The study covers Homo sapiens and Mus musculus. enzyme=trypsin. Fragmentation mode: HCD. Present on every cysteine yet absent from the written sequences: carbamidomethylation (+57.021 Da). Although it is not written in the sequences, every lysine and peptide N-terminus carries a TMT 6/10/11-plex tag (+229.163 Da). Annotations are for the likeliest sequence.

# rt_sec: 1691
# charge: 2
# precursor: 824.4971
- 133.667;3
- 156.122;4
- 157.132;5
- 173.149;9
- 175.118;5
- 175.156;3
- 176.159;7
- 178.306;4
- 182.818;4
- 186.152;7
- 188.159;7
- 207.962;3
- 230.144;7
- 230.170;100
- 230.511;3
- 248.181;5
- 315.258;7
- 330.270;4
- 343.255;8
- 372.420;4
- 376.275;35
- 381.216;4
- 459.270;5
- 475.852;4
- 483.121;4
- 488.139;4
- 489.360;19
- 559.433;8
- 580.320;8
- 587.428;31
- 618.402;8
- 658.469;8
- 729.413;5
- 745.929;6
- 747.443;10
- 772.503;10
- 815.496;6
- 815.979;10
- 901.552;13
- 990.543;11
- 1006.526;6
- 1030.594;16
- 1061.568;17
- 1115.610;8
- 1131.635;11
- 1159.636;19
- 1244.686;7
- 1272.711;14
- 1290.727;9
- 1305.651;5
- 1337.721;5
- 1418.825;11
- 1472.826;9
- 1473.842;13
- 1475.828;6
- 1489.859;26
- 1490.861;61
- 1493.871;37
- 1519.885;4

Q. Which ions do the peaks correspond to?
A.
  376.275 y1 +K
  489.360 y2 +L
  618.402 y3 +E
  747.443 y4 +E
  990.543 y6 +NE
  1061.568 y7 +A
  587.428 b1 +K
  658.469 b2 +A
  772.503 b3 +N
  901.552 b4 +E
  1030.594 b5 +E
  1159.636 b6 +E
  580.320 b6++
  1272.711 b7 +L
  559.433 a1
  1131.635 a6
  815.496 parent-H2O++
  815.979 parent-NH3++
  230.170 whole tag

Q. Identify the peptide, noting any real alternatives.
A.
  KANEEELK (confident, 99%)

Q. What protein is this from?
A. 26S proteasome non-ATPase regulatory subunit 6 (Psmd6, Q99JI4, Mus musculus), residues 75 to 82.